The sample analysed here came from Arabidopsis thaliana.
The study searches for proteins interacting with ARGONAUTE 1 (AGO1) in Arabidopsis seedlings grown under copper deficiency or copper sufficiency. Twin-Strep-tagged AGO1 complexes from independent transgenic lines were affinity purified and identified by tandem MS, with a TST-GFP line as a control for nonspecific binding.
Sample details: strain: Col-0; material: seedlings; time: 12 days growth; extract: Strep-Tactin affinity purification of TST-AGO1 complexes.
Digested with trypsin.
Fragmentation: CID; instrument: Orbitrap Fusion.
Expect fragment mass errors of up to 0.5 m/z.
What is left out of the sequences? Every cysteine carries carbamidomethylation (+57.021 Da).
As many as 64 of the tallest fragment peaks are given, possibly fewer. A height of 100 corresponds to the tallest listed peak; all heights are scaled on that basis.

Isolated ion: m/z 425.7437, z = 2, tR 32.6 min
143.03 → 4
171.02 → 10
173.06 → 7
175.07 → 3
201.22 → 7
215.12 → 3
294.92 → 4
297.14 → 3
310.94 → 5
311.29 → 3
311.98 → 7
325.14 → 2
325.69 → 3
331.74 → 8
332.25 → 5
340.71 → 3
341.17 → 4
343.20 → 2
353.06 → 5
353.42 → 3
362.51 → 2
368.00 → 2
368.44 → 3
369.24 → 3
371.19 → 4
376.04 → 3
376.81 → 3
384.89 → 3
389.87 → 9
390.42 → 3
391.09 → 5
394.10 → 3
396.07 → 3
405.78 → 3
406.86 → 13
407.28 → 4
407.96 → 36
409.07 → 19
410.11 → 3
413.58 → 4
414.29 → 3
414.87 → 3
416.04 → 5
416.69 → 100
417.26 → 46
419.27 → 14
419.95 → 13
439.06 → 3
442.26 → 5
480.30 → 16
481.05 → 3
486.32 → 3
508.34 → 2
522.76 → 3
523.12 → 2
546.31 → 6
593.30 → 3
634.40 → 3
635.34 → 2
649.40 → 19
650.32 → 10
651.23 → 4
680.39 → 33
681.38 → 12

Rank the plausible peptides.
VASLAYAR [very strong, 99%]

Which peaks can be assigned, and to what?
143.03: a2
171.02: b2
175.07: y1
371.19: b4
416.69: parent-H2O 2+
442.26: b5
480.30: y4
593.30: y5
680.39: y6
681.38: y6 13C

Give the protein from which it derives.
Protein MEI2-like 3 (ML3, Q9SVV9), residues 689 to 696 (not unique: other genes encoding it, 4).

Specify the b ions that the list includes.
b2, b4 and b5.

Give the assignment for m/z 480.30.
Peak m/z 480.30 -> y4: the last 4 residues (AYAR), charge 1+.